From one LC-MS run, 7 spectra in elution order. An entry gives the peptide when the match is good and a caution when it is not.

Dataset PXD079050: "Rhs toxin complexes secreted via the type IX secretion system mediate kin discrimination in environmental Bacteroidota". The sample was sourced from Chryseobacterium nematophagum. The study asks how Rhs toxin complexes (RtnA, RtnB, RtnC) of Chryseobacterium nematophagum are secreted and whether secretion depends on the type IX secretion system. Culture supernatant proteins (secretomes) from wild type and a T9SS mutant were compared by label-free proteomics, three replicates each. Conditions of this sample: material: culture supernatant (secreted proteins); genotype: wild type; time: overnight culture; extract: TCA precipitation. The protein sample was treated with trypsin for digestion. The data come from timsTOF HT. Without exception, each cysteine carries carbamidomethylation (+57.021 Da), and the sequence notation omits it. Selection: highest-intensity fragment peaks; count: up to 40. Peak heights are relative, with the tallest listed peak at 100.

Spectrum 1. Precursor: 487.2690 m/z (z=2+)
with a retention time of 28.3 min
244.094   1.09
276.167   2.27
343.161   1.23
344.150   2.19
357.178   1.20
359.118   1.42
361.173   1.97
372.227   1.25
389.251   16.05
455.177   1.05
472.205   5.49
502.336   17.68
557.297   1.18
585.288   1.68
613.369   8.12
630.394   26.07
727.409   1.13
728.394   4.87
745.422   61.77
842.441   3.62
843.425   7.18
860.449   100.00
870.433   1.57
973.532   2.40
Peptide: IDN[Deamidated]QIITR [0.95]
Marked peaks:
- y7, 860.449
- y6, 745.422
- y5, 630.394
- y4, 502.336
- y3, 389.251
- y5-NH3, 613.369
- y7-NH3, 843.425
- b4, 472.205
- y6-NH3, 728.394
- y7-H2O, 842.441
- parent, 973.532
- y2, 276.167
- b3, 344.150
- b5, 585.288
- internal-DN[Deamidated]Q, 359.118
- y3-NH3, 372.227
- internal-N[Deamidated]QI, 357.178
- a5, 557.297
- y6-H2O, 727.409
- internal-N[Deamidated]Q, 244.094
- b4-NH3, 455.177

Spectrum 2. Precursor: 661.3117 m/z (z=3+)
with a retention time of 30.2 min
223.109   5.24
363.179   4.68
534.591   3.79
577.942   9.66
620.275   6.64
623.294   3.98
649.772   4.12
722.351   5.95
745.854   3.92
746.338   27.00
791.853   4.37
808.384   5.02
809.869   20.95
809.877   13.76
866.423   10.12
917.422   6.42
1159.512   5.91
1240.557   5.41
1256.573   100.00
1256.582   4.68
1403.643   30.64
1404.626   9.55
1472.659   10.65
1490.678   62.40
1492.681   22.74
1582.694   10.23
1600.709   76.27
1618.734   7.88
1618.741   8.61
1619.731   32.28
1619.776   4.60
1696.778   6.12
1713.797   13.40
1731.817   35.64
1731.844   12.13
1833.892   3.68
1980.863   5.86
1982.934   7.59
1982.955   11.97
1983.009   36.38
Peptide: SYIQSFPNQGHTMN[Deamidated]ASAK [0.35] or SYIQSFPNQ[Deamidated]GHTMNASAK [0.20] or SYIQSFPN[Deamidated]QGHTMNASAK [0.20] or other [0.25]
Positional isomers that this scan does not fully resolve.
Marked peaks (top candidate):
- y12, 1256.573
- y15-H2O, 1600.709
- y14, 1490.678
- y16, 1731.817
- y13, 1403.643
- b13^2, 746.338
- y15^2, 809.869
- y16-H2O, 1713.797
- y14-H2O, 1472.659
- y16^2, 866.423
- y16^3, 577.942
- y15, 1618.734
- y12-NH3^2, 620.275
- y9, 917.422
- y11, 1159.512
- a2, 223.109

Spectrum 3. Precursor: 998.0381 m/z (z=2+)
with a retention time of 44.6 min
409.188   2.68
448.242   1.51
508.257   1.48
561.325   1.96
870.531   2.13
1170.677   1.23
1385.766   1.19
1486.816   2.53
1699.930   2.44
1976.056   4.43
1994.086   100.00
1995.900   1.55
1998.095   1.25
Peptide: FFNVTNTGDKPLVLSN[Deamidated]VK via the M+1 peak [0.90]
Marked peaks:
- b3, 409.188
- y14, 1486.816
- y16, 1699.930
- y8, 870.531
- y5, 561.325
- y4, 448.242
- b4, 508.257
- y11, 1170.677
- y13, 1385.766

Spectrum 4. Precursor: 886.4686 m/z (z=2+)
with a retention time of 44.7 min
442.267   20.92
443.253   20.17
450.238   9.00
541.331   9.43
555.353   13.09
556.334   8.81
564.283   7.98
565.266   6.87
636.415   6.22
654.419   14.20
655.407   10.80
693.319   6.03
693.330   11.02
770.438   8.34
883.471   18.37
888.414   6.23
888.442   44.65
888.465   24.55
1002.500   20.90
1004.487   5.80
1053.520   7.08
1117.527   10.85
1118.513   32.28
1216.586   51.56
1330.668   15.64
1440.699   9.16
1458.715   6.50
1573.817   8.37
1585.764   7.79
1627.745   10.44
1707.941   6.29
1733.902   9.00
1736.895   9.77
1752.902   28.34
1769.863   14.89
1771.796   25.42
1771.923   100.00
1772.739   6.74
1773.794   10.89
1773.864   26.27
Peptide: LSLQ[Deamidated]IVDNPVQNGM[Oxidation]VK [0.40] or LSLQIVDNPVQNGM[Oxidation]VK via the M+1 peak [0.05] or other [0.55]
The 1 Da shift has two readings: isotope or deamidation.
Marked peaks (top candidate):
- parent, 1771.923
- y11, 1216.586
- y8, 888.465
- y9, 1002.500
- b4, 443.253
- y10, 1117.527
- b6, 655.407
- y13-H2O, 1440.699
- y4, 450.238
- b5, 556.334
- b7, 770.438
- y5, 564.283
- y13, 1458.715

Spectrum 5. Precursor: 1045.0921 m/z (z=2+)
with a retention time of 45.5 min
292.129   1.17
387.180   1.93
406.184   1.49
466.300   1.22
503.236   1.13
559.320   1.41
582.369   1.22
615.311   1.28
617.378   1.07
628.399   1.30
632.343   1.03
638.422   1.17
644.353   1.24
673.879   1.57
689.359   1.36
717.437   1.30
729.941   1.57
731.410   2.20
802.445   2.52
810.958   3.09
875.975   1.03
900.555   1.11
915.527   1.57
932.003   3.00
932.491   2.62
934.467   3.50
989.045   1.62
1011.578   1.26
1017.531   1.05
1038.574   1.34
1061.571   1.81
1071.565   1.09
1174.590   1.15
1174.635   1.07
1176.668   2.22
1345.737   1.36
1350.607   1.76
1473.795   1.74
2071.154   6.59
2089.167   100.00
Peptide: LINGAYIGILKSN[Deamidated]DQTIVR [0.80] or other [0.20]
Marked peaks:
- parent, 2089.167
- y14^2, 810.958
- y17^2, 932.003
- b8, 802.445
- y6, 731.410
- y9, 1061.571
- b14, 1473.795
- b9, 915.527
- b6-NH3, 615.311
- b10-NH3, 1011.578
- y10, 1174.635
- b6, 632.343

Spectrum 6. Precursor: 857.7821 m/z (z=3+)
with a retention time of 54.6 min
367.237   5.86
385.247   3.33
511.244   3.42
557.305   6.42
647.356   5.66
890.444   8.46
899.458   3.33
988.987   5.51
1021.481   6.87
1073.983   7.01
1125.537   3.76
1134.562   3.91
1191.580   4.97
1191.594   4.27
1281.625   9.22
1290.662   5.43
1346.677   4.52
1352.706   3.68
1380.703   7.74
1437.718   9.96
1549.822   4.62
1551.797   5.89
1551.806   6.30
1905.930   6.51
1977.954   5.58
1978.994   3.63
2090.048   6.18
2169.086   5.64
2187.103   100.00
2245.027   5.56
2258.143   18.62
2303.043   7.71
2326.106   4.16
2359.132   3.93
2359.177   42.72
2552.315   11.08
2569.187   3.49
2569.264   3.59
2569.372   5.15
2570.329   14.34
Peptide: LVTAPLAN[Deamidated]GTFNTQDLTLFKDYK [0.65] or LVTAPLANGTFNTQ[Deamidated]DLTLFKDYK [0.15] or LVTAPLANGTFN[Deamidated]TQDLTLFKDYK [0.10] or other [0.10]
Positional isomers that this scan does not fully resolve.
Marked peaks (top candidate):
- y19, 2187.103
- y21, 2359.177
- y20, 2258.143
- y16, 1905.930
- y18, 2090.048
- b4-H2O, 367.237
- y19-H2O, 2169.086
- y17^2, 988.987
- b4, 385.247

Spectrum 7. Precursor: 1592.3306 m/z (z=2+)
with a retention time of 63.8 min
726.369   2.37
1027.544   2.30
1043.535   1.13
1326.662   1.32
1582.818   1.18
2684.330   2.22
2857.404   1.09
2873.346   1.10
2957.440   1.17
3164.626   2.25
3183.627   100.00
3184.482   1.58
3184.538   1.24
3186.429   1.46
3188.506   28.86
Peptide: ILVSSPNTNTPITGTFNVPADAFVSLTDYK via the M+1 peak [0.35] or ILVSSPNTNTPITGTFN[Deamidated]VPADAFVSLTDYK [0.25] or other [0.40]
Marked peaks (top candidate):
- y6, 726.369
- b10, 1027.544
- y12, 1326.662
- parent-H2O^2, 1582.818
- y9, 1043.535
- y27, 2857.404